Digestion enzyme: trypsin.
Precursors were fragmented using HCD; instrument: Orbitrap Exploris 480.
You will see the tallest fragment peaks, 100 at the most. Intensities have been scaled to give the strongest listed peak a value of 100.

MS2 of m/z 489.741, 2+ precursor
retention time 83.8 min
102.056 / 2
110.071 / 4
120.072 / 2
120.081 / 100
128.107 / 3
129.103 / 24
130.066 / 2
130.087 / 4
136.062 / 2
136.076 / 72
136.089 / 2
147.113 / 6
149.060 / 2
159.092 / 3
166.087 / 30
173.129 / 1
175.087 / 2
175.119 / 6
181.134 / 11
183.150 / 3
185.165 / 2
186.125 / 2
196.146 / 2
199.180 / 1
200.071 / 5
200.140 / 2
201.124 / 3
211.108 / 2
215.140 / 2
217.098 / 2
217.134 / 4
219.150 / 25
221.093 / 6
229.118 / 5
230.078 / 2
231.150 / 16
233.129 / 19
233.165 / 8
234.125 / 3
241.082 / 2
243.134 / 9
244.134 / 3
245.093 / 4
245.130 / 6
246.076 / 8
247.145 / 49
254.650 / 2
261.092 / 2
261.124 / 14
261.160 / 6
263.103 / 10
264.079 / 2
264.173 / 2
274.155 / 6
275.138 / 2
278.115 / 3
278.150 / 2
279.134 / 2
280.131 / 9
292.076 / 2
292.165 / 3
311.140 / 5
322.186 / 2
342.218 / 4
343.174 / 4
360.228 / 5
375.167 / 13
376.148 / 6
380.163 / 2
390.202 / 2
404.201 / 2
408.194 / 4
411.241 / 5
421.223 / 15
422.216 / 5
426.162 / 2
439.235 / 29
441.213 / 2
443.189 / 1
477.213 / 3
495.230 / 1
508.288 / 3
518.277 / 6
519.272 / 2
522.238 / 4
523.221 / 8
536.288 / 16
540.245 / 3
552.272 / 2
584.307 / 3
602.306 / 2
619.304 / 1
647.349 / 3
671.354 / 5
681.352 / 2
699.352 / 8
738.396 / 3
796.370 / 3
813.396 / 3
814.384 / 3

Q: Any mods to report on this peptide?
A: None to report.

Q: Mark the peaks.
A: 120.081 imm(F), 136.076 imm(Y), 166.087 y1, 439.235 b3, 233.129 int(PY-28), 536.288 b4, 421.223 b3-18, 261.124 int(PY), 375.167 int(PYN), 263.103 y2-17, 280.131 y2, 699.352 b5, 523.221 y4-17, 274.155 b2-18, 245.130 int(FP), 518.277 b4-18, 411.241 a3, 311.140 int(YF), 671.354 a5, 408.194 int(YFP), 522.238 y4-18, 217.134 int(FP-28), 540.245 y4, 292.165 b2, 278.115 int(YN), 813.396 b6, 796.370 b6-17, 426.162 y3-17, 264.173 a2, 275.138 b2-17, 443.189 y3

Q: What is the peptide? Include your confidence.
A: KYFPYNF
Conf.: good

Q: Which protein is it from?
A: Low molecular mass lipoprotein PBMHPC-21 (P09337), residues 98 to 104; the same sequence is also encoded elsewhere (other genes: 1).

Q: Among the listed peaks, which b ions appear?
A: b2, b3, b4, b5 and b6.

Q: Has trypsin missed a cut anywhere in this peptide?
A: Number missed: 1, directly after K1.

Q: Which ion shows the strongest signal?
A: Identity of m/z 120.081: imm(F) - the immonium ion of phenylalanine.